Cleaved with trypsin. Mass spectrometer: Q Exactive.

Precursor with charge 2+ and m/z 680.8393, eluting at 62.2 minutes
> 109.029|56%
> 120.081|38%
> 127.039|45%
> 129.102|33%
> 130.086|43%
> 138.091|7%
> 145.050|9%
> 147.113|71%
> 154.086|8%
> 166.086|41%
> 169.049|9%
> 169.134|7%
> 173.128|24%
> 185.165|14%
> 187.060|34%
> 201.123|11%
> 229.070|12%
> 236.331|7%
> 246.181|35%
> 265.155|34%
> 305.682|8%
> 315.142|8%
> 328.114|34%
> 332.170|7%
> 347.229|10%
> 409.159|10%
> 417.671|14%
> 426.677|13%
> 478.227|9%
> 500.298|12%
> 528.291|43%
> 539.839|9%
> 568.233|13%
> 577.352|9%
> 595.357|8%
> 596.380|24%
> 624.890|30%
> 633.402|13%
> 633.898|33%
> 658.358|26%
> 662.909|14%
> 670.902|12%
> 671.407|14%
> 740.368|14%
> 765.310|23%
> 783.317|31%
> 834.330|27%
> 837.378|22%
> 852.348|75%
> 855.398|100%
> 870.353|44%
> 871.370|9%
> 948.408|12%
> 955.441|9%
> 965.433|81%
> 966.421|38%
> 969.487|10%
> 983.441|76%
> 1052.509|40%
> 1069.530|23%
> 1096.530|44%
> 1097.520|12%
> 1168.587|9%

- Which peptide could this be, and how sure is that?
  SLDHDNTSLLVF (confident, 99%)

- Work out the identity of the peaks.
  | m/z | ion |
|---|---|
| 166.086 | y1 |
| 265.155 | y2 |
| 201.123 | b2 |
| 568.233 | b5 |
| 783.317 | b7 |
| 870.353 | b8 |
| 983.441 | b9 |
| 1096.530 | b10 |
| 765.310 | b7-H2O |
| 852.348 | b8-H2O |
| 426.677 | b8-H2O++ |
| 965.433 | b9-H2O |
| 966.421 | b9-NH3 |
| 173.128 | a2 |
| 955.441 | a9 |
| 120.081 | imm(F) |

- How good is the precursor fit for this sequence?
  From the calculated m/z, 680.8408, an error of -2.2 ppm follows.

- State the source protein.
  Alpha-mannosidase (AFUA_3G08200, Q4WX47, Aspergillus fumigatus), residues 479 to 490.

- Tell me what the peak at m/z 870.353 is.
  The signal at m/z 870.353 corresponds to b8, namely the first 8 residues (SLDHDNTS), charge 1+.

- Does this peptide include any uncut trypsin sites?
  None.